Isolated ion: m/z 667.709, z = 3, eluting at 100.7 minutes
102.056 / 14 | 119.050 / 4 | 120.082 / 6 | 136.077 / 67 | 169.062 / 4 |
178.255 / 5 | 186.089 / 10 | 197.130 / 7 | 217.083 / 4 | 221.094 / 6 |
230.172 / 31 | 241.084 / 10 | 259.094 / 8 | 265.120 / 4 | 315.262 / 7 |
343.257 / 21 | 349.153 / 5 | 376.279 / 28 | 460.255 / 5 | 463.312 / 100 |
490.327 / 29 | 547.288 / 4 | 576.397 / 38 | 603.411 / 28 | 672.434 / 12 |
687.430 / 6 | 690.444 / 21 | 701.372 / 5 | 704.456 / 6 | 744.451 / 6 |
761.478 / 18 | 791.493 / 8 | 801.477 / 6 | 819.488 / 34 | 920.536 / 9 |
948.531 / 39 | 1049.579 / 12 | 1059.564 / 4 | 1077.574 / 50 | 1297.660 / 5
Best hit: (tmt)-LFLSEEEYGQISK(tmt)
Estimated confidence: near certain, 99%
Bond coverage: 12 of 12
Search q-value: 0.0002
From protein: S-adenosyl-L-methionine-dependent methyltransferase (Dhaf_1131, B8FZW7)
Location: 34-46
Species: Desulfitobacterium hafniense
Precursor neutral mass: 2000.105 Da
Order not fixed by the main ion series: none
Explained peaks: y1 = 376.28, y2 = 463.31, y3 = 576.40, y4 = 704.46, y5 = 761.48, b1 = 343.26, b2 = 490.33, b3 = 603.41, b4 = 690.44, b5 = 819.49, b6 = 948.53, b7 = 1077.57, b9 = 1297.66, y4-NH3 = 687.43, y5-NH3 = 744.45, b4-H2O = 672.43, b5-H2O = 801.48, b7-H2O = 1059.56, a1 = 315.26, a5 = 791.49, a6 = 920.54, a7 = 1049.58, GQ internal = 186.09, SE internal = 217.08, YG internal = 221.09, EE-H2O internal = 241.08, EE internal = 259.09, YGQ internal = 349.15, imm. E = 102.06, imm. F = 120.08, imm. Y = 136.08, intact tag = 230.17

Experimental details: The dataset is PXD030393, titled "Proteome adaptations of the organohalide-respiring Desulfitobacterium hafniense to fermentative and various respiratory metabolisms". In terms of species, the sample is from Desulfitobacterium hafniense DCB-2. Peptides were generated by digestion with trypsin. Spectra were acquired by HCD fragmentation; the instrument was Orbitrap Fusion Lumos.